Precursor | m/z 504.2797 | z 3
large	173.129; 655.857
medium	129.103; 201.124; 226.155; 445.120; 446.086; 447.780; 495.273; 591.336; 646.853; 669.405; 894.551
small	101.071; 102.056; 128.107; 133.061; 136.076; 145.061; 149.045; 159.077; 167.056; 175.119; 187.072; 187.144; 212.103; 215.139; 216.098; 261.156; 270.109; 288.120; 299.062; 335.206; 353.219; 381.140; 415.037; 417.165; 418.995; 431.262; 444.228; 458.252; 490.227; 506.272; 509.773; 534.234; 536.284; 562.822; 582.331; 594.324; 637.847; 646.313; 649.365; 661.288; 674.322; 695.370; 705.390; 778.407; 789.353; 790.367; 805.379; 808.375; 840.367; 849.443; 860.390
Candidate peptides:
#1 TVEGTEPKPQGVIR | 0.99
Elemental formula: C65H111N19O22 | Cleavages seen: 7 of 13 | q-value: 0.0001 | Observed mass: 1509.817 Da
Ion assignments: y1 +R 175.119 | y6 669.405 | y6++ 335.206 | y8 +PK 894.551 | y8++ 447.780 | y10++ +TE 562.822 | y11++ +G 591.336 | y12++ +E 655.857 | y13++ +V 705.390 | b2 +TV 201.124 | y11-H2O++ 582.331 | y12-H2O++ 646.853 | a2 173.129 | GT internal 159.077 | EG internal 187.072 | PK internal 226.155 | EGT-H2O internal 270.109 | EGT internal 288.120 | EGTE internal 417.165 | immonium Q 101.071 | immonium E 102.056

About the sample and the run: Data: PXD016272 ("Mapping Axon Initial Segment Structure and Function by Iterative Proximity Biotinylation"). Source species: Rattus norvegicus. Experimental condition: strain: Sprague-Dawley; material: primary hippocampal neurons; extract: streptavidin pull-down of biotinylated proteins. The proteins underwent trypsin digestion. Dissociation method: HCD.